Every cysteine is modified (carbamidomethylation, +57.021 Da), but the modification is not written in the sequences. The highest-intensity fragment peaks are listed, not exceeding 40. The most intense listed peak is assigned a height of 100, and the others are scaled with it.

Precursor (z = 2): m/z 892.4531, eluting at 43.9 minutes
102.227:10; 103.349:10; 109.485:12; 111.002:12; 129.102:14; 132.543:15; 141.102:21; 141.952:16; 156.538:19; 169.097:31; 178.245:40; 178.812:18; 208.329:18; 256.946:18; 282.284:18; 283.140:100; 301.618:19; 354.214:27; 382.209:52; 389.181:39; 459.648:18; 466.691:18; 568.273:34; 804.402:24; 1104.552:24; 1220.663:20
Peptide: (+26)-AANVEGLGLEAAGINCAK
Match probability: 40%
Precursor neutral mass: 1782.892 Da
What each peak is: 283.140 -> b3, 382.209 -> b4, 568.273 -> b6, 169.097 -> b2, 354.214 -> a4, 804.402 -> y8, 141.102 -> a2, 129.102 -> y1-H2O

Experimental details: Organism: Prevotella intermedia ATCC 25611 = DSM 20706. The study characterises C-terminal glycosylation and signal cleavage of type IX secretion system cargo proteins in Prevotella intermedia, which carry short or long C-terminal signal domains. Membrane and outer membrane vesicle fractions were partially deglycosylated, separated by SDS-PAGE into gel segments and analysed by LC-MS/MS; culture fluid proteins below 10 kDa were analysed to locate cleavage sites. Conditions of this sample: strain: ATCC 25611; medium: brain-heart infusion and tryptic soy broth with hemin, vitamin K and cysteine; time: 24 h growth. Protease used: trypsin. Measurements were performed with Orbitrap Fusion Lumos as the instrument.